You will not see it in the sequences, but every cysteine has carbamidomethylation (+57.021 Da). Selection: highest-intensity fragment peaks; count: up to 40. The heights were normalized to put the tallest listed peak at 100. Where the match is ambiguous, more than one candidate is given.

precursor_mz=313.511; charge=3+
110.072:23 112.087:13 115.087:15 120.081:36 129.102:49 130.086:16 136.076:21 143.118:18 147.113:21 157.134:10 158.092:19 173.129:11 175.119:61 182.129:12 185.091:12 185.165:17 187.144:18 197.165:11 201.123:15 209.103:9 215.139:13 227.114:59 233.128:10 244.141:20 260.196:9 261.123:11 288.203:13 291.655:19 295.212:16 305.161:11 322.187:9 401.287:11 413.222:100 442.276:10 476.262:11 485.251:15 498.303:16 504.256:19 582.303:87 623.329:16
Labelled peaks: y1 at 175.119; y2 at 322.187; y3 at 485.251; y4 at 582.303; y4^2 at 291.655; y6^2 at 413.222; b2 at 201.123; y1-17 at 158.092; y2-17 at 305.161; a2 at 173.129; internal-PY-28 at 233.128; internal-SR at 244.141; internal-PY at 261.123; internal-SRPY at 504.256; imm R-17 at 112.087; imm F at 120.081; imm Y at 136.076
Proposed peptide: ISRPYFR, probability 99%
Mods: none
From protein: F1F0 ATP synthase assembly protein Atp10 (NCU02705, Q7SH24)
Protein positions: 145-151
Taxon: Neurospora crassa

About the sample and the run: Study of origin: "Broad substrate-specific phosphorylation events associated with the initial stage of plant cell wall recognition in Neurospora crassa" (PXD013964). The biological source of the sample is Neurospora crassa. Conditions of this sample: strain: FGSC 2489; genotype: wild type; medium: Vogel's salts, pre-grown on 2% sucrose; treatment: glucomannodextrins; dose: 2 mM; time: 2 minute. Digestion was done with trypsin. MS instrument: Q Exactive.